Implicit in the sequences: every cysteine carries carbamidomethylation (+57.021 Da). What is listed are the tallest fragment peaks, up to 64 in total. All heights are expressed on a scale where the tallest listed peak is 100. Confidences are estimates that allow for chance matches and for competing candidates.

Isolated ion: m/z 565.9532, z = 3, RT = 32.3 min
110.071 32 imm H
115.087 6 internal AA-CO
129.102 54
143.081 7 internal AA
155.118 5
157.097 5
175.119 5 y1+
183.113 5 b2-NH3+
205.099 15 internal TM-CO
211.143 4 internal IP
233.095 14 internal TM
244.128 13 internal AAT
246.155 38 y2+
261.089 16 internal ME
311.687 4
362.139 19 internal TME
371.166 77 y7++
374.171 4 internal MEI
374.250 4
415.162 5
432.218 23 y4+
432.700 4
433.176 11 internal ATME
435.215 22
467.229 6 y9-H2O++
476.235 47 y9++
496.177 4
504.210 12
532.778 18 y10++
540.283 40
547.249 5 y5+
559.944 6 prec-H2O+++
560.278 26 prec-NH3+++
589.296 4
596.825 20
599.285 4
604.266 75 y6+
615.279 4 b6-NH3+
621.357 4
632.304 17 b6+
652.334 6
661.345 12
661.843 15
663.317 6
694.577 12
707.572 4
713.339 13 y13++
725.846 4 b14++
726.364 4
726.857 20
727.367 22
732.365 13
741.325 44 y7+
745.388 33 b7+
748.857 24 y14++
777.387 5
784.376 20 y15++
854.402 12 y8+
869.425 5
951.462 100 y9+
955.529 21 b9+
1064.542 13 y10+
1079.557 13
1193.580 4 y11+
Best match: KAATMEIPIHGN[Deamidated]GEAR
Probability: 99%
Elemental formula: C71H118N22O24S
Calculated mass: 1694.8410 Da
Protein match: Arfaptin-2 (ARFIP2, P53365)
Protein positions: 8-23
Organism: Homo sapiens
Measured neutral mass: 1694.838 Da

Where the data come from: Taxonomy: Homo sapiens. The spectra were recorded with HCD fragmentation.